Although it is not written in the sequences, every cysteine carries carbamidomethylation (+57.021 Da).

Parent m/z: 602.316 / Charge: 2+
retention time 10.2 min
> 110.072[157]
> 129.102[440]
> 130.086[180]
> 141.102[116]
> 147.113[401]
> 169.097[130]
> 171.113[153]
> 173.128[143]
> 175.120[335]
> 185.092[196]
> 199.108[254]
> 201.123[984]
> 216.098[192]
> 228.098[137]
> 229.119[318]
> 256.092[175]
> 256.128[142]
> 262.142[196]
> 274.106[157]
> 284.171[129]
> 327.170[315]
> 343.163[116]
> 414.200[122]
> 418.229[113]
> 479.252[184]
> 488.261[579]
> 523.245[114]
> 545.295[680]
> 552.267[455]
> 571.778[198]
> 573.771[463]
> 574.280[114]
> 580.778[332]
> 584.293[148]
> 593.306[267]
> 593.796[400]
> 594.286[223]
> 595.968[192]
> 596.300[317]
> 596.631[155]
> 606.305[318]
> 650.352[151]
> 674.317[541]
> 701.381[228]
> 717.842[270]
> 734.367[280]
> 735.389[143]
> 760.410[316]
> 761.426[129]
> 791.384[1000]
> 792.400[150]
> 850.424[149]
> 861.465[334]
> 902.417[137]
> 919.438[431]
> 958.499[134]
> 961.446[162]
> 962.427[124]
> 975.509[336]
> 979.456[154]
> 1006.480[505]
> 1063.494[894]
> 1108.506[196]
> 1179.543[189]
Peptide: DLNTSKPSVDK (confident, 99%)
Calculated mass: 1202.6143 Da
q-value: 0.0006
Organism: Mus musculus
Peak annotations: 201.123 (a2); 545.295 (y5); 488.261 (y9++); 129.102 (y1-H2O); 147.113 (y1); 593.796 (p-NH3++); 975.509 (y9); 861.465 (y8); 229.119 (b2); 760.410 (y7); 593.306 (p-H2O++); 262.142 (y2); 479.252 (y9-H2O++); 130.086 (y1-NH3); 958.499 (y9-NH3); 343.163 (b3)
Likely also present: GDTVSPAAEEDSGGHIHK (3+, m/z 602.95): 274.106 (b3); 284.171 (y2); 735.389 (y7); 850.424 (y8); 979.456 (y9); 1108.506 (y10); 1179.543 (y11)

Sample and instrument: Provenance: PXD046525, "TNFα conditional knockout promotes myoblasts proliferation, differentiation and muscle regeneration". Organism of origin: Mus musculus. Conditions of this sample: material: primary myoblasts; genotype: floxed control (Tnf flox); time: 2 days differentiation; extract: nuclear protein fraction. Cleavage enzyme: trypsin. Fragmentation was carried out by HCD, with Orbitrap Exploris 480 as the instrument.